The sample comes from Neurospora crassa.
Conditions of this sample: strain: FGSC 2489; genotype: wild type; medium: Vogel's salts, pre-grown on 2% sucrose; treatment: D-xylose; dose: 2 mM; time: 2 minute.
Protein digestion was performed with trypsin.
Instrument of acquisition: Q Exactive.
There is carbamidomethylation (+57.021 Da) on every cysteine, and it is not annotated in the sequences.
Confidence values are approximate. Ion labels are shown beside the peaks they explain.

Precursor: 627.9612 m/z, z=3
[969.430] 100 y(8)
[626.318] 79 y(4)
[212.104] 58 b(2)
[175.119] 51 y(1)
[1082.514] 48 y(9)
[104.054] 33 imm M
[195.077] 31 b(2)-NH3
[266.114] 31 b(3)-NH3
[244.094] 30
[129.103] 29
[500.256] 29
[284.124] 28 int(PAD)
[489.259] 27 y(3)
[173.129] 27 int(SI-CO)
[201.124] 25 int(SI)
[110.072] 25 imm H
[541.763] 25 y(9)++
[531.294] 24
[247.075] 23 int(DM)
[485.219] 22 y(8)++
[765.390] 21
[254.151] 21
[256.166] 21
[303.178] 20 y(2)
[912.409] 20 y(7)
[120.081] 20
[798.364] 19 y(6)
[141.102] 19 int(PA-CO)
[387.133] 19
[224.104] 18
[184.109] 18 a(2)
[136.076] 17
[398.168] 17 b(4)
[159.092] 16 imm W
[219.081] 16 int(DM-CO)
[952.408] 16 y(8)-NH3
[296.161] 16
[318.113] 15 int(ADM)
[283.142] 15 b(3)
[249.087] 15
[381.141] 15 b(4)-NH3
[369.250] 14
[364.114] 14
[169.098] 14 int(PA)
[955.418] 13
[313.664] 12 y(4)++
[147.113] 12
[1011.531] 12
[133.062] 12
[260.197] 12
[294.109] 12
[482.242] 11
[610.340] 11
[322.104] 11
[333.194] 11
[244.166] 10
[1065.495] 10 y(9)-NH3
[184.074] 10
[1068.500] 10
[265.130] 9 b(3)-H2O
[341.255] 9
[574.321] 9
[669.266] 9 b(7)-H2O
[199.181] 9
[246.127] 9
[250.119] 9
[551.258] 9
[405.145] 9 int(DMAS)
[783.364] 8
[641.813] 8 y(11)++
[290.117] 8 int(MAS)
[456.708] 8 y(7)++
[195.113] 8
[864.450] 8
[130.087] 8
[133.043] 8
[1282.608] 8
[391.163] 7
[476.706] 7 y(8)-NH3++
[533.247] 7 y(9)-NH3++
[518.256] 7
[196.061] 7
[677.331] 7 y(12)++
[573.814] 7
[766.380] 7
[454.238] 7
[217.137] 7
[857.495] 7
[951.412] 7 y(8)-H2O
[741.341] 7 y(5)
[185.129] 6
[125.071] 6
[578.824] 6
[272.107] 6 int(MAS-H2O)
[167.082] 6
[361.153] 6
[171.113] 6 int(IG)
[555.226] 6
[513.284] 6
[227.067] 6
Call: NPADMASIIGNGDHWQR
Probability: 99%
Modifications: none
Bond coverage: 14 of 16
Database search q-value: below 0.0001
Source protein: Large ribosomal subunit protein mL50 (mrpl13, Q7S711)
Residues: 208-224
Observed mass: 1880.862 Da
Order not fixed by the main ion series: N1-P2, S7-I8